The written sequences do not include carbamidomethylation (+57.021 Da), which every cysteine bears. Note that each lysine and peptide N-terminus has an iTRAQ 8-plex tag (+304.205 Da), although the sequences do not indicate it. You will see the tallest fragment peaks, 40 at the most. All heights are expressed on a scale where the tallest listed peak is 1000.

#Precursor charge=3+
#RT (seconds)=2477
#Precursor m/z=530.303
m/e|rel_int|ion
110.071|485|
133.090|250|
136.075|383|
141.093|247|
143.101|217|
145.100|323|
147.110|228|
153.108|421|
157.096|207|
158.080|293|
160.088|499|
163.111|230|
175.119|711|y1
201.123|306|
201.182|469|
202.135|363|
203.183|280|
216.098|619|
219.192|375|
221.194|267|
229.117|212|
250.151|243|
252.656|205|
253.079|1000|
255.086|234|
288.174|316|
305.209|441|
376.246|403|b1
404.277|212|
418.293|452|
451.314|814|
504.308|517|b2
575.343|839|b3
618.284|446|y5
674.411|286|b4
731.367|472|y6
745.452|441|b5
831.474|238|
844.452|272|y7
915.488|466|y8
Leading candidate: AQAVAIINEAER, probability 0.99
Bonds covered: 8 of 11
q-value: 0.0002
Protein's organism: Penaeus vannamei
Order not fixed by the main ion series: N8-E11

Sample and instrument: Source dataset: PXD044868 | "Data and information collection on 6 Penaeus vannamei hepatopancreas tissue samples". Sample organism: Penaeus vannamei. Sample details: material: hepatopancreas; treatment: white spot syndrome virus infection; time: 12 h post infection. The protease used was trypsin. The experiment used Q Exactive HF as its mass spectrometer.